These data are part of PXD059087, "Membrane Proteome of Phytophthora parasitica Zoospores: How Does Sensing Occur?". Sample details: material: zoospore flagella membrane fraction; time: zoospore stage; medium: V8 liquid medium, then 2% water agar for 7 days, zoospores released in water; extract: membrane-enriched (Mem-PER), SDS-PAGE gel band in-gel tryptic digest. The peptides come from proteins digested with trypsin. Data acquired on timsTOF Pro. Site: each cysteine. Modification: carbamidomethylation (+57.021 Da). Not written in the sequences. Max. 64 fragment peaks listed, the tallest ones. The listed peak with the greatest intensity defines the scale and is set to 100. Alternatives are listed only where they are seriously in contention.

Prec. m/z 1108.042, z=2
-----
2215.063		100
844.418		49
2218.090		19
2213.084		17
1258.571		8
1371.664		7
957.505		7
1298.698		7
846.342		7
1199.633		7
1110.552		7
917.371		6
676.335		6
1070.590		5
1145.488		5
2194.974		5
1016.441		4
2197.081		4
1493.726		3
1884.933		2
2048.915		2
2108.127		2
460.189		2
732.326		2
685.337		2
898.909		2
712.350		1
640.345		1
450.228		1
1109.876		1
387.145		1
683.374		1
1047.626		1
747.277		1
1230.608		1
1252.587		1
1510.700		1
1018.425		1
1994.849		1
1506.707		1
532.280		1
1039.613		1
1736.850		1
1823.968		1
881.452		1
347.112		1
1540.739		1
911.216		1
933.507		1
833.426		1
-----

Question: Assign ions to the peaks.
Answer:
450.228,y4+
676.335,y6+ +PE
844.418,y8+ +PA
957.505,y9+ +L
1070.590,y10+ +L
1199.633,y11+ +E
1298.698,y12+ +V
1884.933,y18+
460.189,b4+
846.342,b8+
917.371,b9+ +A
1016.441,b10+ +V
1145.488,b11+ +E
1258.571,b12+ +L
1371.664,b13+ +L
2215.063,p+

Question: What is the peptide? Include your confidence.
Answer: ACVEADEAAVELLPAPESSTR
Chance of being right: 99%

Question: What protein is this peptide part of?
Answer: Cilia- and flagella-associated protein 61 N-terminal domain-containing protein (L914_00193, W2PAA7), residues 7 to 27 (other genes whose proteins hold it: 2).